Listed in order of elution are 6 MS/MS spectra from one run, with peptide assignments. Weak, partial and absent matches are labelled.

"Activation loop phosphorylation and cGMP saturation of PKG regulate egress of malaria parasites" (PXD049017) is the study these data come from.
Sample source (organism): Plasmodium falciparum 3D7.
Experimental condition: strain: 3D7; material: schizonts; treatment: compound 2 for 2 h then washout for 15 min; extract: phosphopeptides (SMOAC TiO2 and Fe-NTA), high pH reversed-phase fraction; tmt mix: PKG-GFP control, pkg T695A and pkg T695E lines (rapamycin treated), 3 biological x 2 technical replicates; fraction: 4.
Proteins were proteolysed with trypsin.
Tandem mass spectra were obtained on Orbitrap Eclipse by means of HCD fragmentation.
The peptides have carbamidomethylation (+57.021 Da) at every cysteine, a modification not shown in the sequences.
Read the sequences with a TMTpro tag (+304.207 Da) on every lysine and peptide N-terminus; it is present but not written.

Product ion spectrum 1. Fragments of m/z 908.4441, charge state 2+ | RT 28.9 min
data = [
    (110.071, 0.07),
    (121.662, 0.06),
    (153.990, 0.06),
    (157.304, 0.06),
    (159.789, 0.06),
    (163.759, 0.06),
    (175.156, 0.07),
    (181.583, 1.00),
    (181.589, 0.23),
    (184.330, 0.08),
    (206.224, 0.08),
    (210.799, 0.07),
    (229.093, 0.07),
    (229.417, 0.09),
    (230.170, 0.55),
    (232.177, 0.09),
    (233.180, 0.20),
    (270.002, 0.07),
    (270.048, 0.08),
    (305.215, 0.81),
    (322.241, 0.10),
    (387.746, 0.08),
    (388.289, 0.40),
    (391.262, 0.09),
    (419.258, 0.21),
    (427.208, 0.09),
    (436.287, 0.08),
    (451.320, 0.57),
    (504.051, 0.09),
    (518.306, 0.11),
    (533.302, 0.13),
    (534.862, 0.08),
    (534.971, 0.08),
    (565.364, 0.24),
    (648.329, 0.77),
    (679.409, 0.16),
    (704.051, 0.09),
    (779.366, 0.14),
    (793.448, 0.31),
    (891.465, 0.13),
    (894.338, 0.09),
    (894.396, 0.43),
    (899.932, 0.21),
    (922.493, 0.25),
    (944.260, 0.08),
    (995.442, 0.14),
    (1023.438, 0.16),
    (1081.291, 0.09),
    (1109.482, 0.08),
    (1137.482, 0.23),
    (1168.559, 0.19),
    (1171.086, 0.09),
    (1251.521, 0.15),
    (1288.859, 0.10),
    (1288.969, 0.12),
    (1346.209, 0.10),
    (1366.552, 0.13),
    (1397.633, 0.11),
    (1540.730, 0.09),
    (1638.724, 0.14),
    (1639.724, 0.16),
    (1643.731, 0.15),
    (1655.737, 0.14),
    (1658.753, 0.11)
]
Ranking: {"NNDMDENNNK": "very strong"}
Elemental formula: C60[13C]14H120N18[15N]4O28S; Precursor error: +1.2 ppm
Annotation: 451.320 -> y(1) | 565.364 -> y(2) | 679.409 -> y(3) | 793.448 -> y(4) | 922.493 -> y(5) | 1168.559 -> y(7) | 1397.633 -> y(9) | 419.258 -> b(1) | 533.302 -> b(2) | 648.329 -> b(3) | 779.366 -> b(4) | 894.396 -> b(5) | 1023.438 -> b(6) | 1137.482 -> b(7) | 1251.521 -> b(8) | 391.262 -> a(1) | 995.442 -> a(6) | 1109.482 -> a(7) | 899.932 -> parent-NH3^2 | 305.215 -> whole tag

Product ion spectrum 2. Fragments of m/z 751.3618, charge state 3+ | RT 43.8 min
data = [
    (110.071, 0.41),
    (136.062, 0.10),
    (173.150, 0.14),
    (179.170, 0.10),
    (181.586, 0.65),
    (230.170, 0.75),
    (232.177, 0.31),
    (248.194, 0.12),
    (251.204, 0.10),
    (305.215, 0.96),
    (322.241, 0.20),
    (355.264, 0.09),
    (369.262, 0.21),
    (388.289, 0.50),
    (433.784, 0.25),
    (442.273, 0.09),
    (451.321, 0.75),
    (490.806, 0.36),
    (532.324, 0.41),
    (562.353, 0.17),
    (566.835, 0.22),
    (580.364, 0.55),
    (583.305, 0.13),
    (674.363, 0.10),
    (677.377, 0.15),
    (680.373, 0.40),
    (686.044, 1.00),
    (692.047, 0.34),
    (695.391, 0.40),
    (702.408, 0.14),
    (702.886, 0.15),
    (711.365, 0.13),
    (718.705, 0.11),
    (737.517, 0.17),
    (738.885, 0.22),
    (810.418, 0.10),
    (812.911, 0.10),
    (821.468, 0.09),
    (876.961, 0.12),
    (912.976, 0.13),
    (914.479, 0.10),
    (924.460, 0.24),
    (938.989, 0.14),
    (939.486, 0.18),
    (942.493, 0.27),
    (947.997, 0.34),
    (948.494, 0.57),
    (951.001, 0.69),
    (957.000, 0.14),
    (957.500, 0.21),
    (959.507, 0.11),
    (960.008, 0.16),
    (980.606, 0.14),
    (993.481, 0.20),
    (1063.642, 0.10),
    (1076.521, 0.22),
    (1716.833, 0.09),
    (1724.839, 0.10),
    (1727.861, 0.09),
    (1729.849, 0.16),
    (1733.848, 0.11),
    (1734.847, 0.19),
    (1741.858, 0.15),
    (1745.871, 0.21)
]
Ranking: {"KENT[Phospho]S[Phospho]NDDEK": "very strong"}
Elemental formula: C69[13C]21H151N17[15N]6O38P2; Precursor error: +1.9 ppm
Annotation: 451.321 -> y(1) | 580.364 -> y(2) | 695.391 -> y(3) | 810.418 -> y(4) | 924.460 -> y(5) | 737.517 -> b(1) | 369.262 -> b(1)^2 | 433.784 -> b(2)^2 | 980.606 -> b(3) | 490.806 -> b(3)^2 | 562.353 -> y(2)-H2O | 677.377 -> y(3)-H2O | 993.481 -> y(6)-H3PO4 | 1063.642 -> b(4)-H3PO4 | 532.324 -> b(4)-H3PO4^2 | 718.705 -> parent-H3PO4^3 | 305.215 -> whole tag

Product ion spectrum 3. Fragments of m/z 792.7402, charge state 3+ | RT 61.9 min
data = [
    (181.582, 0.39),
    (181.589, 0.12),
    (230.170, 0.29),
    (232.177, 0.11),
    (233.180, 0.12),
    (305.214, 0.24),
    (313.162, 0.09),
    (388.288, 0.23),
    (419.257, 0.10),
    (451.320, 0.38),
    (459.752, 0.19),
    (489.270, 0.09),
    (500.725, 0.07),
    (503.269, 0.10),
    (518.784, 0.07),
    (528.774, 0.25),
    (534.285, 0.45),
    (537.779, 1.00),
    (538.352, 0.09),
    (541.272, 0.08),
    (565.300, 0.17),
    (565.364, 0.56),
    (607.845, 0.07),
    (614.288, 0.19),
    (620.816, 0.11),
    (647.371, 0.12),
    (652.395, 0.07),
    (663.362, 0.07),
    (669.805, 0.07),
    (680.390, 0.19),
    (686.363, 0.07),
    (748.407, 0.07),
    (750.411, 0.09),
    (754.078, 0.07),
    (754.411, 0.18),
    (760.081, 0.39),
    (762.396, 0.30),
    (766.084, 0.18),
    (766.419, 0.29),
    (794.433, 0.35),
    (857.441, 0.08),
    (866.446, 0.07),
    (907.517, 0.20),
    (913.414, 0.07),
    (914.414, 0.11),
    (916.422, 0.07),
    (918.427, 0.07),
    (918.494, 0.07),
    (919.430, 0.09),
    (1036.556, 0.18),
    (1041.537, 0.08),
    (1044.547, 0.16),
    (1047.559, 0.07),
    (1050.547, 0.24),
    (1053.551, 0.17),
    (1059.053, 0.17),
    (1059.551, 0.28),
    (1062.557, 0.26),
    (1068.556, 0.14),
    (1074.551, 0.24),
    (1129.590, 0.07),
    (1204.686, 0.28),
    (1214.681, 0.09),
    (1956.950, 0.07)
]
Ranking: {"NDIDRSS[Phospho]PSLINDNK": "very strong"}
Elemental formula: C84[13C]14H165N24[15N]4O37P; Precursor error: +0.4 ppm
Annotation: 451.320 -> y(1) | 565.364 -> y(2) | 680.390 -> y(3) | 794.433 -> y(4) | 907.517 -> y(5) | 1204.686 -> y(8) | 419.257 -> b(1) | 534.285 -> b(2) | 647.371 -> b(3) | 762.396 -> b(4) | 918.494 -> b(5) | 459.752 -> b(5)^2 | 503.269 -> b(6)^2 | 663.362 -> y(3)-NH3 | 1074.551 -> b(7)-H3PO4 | 537.779 -> b(7)-H3PO4^2 | 669.805 -> b(9)-H2O^2 | 686.363 -> b(10)-H3PO4^2 | 857.441 -> b(13)-H3PO4^2 | 760.081 -> parent-H3PO4^3 | 305.214 -> whole tag

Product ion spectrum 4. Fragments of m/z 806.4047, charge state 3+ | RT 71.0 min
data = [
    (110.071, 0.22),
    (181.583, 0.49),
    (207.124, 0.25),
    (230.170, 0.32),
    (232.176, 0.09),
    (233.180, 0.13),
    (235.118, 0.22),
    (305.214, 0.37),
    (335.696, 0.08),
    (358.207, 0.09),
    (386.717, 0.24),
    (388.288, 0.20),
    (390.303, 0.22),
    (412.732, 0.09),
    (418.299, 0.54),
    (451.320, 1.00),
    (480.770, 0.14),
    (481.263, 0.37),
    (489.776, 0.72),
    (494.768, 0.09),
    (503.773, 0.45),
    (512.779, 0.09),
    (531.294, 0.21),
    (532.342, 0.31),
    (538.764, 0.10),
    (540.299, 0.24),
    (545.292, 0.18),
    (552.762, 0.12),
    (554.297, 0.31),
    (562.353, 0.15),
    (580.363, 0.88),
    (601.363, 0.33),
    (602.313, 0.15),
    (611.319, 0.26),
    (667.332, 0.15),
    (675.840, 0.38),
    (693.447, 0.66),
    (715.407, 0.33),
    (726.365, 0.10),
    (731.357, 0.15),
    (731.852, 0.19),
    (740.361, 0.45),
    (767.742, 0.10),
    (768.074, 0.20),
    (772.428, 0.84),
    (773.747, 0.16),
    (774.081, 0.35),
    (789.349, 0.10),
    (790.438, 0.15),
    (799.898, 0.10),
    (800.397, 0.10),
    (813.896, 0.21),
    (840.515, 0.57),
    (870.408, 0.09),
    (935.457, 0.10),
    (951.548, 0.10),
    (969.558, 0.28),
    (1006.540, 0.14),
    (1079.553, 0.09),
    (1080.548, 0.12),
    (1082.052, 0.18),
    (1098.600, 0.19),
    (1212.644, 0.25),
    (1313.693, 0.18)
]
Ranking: {"INS[Phospho]NGPHTNEEFIEK": "very strong"}
Elemental formula: C90[13C]14H164N23[15N]4O36P; Precursor error: +0.1 ppm
Annotation: 451.320 -> y(1) | 580.363 -> y(2) | 693.447 -> y(3) | 840.515 -> y(4) | 969.558 -> y(5) | 1098.600 -> y(6) | 1212.644 -> y(7) | 1313.693 -> y(8) | 418.299 -> b(1) | 532.342 -> b(2) | 870.408 -> b(5) | 552.762 -> b(7)^2 | 789.349 -> b(11)^2 | 562.353 -> y(2)-H2O | 951.548 -> y(5)-H2O | 601.363 -> b(3)-H3PO4 | 715.407 -> b(4)-H3PO4 | 772.428 -> b(5)-H3PO4 | 1006.540 -> b(7)-H3PO4 | 503.773 -> b(7)-H3PO4^2 | 554.297 -> b(8)-H3PO4^2 | 611.319 -> b(9)-H3PO4^2 | 675.840 -> b(10)-H3PO4^2 | 740.361 -> b(11)-H3PO4^2 | 813.896 -> b(12)-H3PO4^2 | 390.303 -> a(1) | 773.747 -> parent-H3PO4^3 | 800.397 -> parent-H2O^3 | 207.124 -> int. PH-CO | 235.118 -> int. PH | 110.071 -> imm(H) | 305.214 -> whole tag | 774.081 -> parent-H3PO4^3 13C

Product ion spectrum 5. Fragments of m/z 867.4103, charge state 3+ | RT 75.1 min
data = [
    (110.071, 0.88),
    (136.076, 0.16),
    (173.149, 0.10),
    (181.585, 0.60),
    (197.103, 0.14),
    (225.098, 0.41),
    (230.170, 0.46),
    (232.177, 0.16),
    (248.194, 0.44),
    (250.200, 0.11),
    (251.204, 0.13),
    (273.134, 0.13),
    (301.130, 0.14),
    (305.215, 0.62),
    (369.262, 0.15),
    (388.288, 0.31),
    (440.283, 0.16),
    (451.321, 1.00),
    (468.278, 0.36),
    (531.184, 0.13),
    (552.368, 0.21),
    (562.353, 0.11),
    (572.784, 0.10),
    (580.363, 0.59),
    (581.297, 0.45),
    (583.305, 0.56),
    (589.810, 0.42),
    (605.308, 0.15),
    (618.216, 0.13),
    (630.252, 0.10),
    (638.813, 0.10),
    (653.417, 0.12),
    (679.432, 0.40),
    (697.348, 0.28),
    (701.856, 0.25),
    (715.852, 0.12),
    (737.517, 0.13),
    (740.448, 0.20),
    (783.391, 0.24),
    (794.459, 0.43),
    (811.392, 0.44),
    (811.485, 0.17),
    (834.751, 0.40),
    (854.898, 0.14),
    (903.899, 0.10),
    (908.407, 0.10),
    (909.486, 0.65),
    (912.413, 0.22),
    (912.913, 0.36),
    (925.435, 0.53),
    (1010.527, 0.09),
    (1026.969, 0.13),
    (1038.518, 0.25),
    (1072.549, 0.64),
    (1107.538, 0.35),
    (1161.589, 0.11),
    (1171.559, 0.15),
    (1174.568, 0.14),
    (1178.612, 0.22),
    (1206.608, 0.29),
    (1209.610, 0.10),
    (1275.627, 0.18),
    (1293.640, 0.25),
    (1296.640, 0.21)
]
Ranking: {"YDNNNLS[Phospho]VSHYDDVEK": "very strong"}
Elemental formula: C97[13C]14H169N24[15N]4O41P; Precursor error: +0.1 ppm
Annotation: 451.321 -> y(1) | 580.363 -> y(2) | 679.432 -> y(3) | 794.459 -> y(4) | 909.486 -> y(5) | 1072.549 -> y(6) | 1209.610 -> y(7) | 605.308 -> y(7)^2 | 1296.640 -> y(8) | 468.278 -> b(1) | 583.305 -> b(2) | 697.348 -> b(3) | 811.392 -> b(4) | 925.435 -> b(5) | 1038.518 -> b(6) | 562.353 -> y(2)-H2O | 908.407 -> b(5)-NH3 | 1107.538 -> b(7)-H3PO4 | 1206.608 -> b(8)-H3PO4 | 1293.640 -> b(9)-H3PO4 | 715.852 -> b(10)-H3PO4^2 | 854.898 -> b(12)-H3PO4^2 | 912.413 -> b(13)-H3PO4^2 | 440.283 -> a(1) | 1010.527 -> a(6) | 834.751 -> parent-H3PO4^3 | 197.103 -> int. SH-CO | 225.098 -> int. SH | 273.134 -> int. HY-CO | 301.130 -> int. HY | 531.184 -> int. HYDD | 110.071 -> imm(H) | 136.076 -> imm(Y) | 305.215 -> whole tag | 912.913 -> b(13)-H3PO4^2 13C

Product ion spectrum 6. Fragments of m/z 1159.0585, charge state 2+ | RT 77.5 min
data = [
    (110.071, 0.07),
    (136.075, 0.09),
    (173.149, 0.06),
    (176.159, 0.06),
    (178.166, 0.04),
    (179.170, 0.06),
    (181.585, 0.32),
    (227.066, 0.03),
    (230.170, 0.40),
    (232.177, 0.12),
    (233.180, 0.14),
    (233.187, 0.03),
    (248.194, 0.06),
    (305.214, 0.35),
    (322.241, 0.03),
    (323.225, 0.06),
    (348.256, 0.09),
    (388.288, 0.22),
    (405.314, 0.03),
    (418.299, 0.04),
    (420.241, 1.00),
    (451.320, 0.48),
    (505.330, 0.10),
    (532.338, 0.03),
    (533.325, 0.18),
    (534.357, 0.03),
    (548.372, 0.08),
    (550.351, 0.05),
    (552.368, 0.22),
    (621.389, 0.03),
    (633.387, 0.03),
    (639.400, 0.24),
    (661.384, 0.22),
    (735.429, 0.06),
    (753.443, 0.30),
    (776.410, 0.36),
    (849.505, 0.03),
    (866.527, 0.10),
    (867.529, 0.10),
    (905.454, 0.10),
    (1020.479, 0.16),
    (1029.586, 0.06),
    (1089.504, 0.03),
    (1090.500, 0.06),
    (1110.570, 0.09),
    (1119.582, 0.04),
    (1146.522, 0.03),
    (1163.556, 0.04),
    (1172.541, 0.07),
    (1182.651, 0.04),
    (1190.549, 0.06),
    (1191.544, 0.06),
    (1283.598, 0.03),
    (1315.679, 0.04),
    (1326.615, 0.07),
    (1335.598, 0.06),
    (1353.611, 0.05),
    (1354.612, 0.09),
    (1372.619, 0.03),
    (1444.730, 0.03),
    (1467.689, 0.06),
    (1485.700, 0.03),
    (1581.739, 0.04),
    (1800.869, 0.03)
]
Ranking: {"DIQDEDS[Phospho]TYINSTK": "moderate", "DIQDEDST[Phospho]YINSTK": "very weak"}
Positional isomers that this scan does not fully resolve.
Annotation for the leading candidate: 451.320 -> y(1) | 552.368 -> y(2) | 639.400 -> y(3) | 753.443 -> y(4) | 866.527 -> y(5) | 1029.586 -> y(6) | 420.241 -> b(1) | 533.325 -> b(2) | 661.384 -> b(3) | 776.410 -> b(4) | 905.454 -> b(5) | 1020.479 -> b(6) | 534.357 -> y(2)-H2O | 621.389 -> y(3)-H2O | 735.429 -> y(4)-H2O | 849.505 -> y(5)-NH3 | 1089.504 -> b(7)-H3PO4 | 1190.549 -> b(8)-H3PO4 | 1353.611 -> b(9)-H3PO4 | 505.330 -> a(2) | 633.387 -> a(3) | 136.075 -> imm(Y) | 305.214 -> whole tag | 867.529 -> y(5) 13C | 1191.544 -> b(8)-H3PO4 13C